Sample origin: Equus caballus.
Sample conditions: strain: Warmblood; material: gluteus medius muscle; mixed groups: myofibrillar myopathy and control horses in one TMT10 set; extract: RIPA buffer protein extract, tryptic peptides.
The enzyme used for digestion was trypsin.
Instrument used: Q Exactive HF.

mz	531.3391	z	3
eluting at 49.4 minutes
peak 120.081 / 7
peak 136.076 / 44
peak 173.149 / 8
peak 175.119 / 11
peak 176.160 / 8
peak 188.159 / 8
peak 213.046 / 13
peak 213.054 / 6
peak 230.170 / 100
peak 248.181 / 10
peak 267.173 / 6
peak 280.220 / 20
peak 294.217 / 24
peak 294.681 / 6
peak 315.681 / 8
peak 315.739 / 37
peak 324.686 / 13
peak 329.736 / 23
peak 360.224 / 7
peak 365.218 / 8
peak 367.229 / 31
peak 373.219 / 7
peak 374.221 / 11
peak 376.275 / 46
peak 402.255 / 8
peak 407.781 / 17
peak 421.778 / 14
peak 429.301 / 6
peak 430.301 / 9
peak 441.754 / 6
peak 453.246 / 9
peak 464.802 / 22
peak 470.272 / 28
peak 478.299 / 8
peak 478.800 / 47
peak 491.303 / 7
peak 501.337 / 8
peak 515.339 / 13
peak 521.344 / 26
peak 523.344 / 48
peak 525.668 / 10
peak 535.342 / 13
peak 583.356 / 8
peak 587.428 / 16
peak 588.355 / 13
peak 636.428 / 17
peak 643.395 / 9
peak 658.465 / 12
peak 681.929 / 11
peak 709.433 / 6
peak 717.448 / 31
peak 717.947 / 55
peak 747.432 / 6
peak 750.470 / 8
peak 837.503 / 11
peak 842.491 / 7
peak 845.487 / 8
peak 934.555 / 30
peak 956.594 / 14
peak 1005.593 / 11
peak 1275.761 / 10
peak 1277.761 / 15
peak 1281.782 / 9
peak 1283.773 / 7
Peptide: [TMT6plex]-K[TMT6plex]APSNLFK[TMT6plex]
Assignment confidence: 99%
Modified residues: a TMT 6/10/11-plex tag on the N-terminus, a TMT 6/10/11-plex tag on K1 and a TMT 6/10/11-plex tag on K8
Molecular formula: C66[13C]12H129N14[15N]3O17
Precursor mass error: -7.0 ppm
Bonds covered: 7 of 7
Measured neutral mass: 1590.995 Da
Peak identities: 230.170 tag ion | 523.344 y2 | 478.800 b5^2 | 376.275 y1 | 367.229 y4-17^2 | 934.555 y6 | 294.217 b1^2 | 329.736 b2^2 | 636.428 y3 | 587.428 b1 | 421.778 b4^2 | 956.594 b5 | 535.342 b6^2 | 658.465 b2 | 837.503 y5 | 1005.593 y7 | 525.668 parent-17^3 | 750.470 y4 | 120.081 imm. F
Probable co-eluting peptide: [TMT6plex]-TAIQAAGYPDK[TMT6plex] (3+, m/z 531.64): 402.255 b2 | 491.303 y2 | 515.339 b3 | 588.355 y3 | 643.395 b4 | 842.491 b7